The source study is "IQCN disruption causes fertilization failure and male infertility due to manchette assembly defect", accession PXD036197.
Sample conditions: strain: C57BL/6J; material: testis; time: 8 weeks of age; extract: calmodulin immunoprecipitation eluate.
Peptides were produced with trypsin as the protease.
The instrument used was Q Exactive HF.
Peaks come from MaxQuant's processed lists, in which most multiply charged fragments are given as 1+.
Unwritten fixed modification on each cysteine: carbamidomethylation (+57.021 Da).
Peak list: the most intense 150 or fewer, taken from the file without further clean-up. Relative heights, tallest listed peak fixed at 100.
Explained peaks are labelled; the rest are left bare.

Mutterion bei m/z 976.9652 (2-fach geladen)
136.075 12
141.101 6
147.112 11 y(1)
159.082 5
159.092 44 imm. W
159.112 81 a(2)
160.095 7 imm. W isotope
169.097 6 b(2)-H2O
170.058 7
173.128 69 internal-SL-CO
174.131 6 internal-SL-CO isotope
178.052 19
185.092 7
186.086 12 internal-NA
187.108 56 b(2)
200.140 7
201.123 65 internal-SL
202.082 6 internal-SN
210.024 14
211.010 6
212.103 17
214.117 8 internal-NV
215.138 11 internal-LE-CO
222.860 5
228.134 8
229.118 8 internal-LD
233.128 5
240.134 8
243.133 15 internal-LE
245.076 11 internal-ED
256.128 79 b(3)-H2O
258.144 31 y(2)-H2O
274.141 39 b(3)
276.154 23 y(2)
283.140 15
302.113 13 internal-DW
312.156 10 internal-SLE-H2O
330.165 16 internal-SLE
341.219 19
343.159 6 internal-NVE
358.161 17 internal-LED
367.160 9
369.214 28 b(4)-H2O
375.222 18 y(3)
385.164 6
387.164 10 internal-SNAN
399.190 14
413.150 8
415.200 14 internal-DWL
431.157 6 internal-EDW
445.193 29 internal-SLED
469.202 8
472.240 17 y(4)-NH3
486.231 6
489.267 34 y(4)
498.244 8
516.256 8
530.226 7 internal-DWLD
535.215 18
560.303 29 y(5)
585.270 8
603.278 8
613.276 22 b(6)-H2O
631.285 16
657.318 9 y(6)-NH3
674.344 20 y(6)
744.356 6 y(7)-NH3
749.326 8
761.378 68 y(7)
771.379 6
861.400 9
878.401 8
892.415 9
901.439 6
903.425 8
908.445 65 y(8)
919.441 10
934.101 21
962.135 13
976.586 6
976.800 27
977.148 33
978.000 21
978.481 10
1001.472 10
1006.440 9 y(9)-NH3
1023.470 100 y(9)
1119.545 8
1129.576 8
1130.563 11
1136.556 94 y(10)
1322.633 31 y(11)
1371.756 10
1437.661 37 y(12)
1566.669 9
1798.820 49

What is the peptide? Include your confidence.
SVSLEDWLDFSNANVEK - 0.99

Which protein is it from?
Tektin-1 (Tekt1, Q9DAJ2), residues 211 to 227.

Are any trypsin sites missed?
Zero missed sites.